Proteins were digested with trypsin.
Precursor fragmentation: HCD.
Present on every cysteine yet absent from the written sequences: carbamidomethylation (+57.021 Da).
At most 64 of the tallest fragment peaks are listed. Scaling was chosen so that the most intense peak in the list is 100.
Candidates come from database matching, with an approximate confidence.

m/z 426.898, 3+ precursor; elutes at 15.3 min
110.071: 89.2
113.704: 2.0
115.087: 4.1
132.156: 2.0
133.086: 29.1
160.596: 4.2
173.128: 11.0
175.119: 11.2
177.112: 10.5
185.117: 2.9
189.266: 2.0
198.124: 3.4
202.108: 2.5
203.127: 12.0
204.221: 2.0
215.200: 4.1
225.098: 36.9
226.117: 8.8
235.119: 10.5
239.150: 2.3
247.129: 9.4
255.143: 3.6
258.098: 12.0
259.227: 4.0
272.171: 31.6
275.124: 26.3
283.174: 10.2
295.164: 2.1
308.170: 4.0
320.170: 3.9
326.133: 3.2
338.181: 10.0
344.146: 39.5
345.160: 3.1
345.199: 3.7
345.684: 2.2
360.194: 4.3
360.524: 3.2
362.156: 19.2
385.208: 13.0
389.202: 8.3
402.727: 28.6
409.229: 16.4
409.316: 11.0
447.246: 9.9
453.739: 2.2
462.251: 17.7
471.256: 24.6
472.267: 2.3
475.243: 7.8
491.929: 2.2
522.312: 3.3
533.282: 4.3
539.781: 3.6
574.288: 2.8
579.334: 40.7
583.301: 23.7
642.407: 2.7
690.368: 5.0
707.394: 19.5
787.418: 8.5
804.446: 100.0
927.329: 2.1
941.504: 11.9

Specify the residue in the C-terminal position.
Arginine, written R.

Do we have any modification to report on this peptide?
None to report.

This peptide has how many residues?
11 residues in total.

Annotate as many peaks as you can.
y1 +R 175.119 | y2 +P 272.171 | y3 +H 409.229 | y4 +L 522.312 | y5 +G 579.334 | y6 +Q 707.394 | y7 +P 804.446 | y7(2+) 402.727 | y8 +H 941.504 | y8(2+) 471.256 | y9(2+) +H 539.781 | y9(3+) 360.194 | y10(2+) +S 583.301 | y10(3+) 389.202 | b3 +ISH 338.181 | b4 +H 475.243 | y2-17 255.143 | y6-17 690.368 | y6-17(2+) 345.684 | y7-17 787.418 | b3-18 320.170 | a2 173.128 | a4 447.246 | internal PQ-28 198.124 | internal SH 225.098 | internal PQ 226.117 | internal HP 235.119 | internal HH-28 247.129 | internal HH 275.124 | internal GLH 308.170 | internal SHH-18 344.146 | internal SHH 362.156 | internal PQGLH 533.282 | imm(H) 110.071

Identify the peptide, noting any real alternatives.
ISHHPQGLHPR (prob. 99%)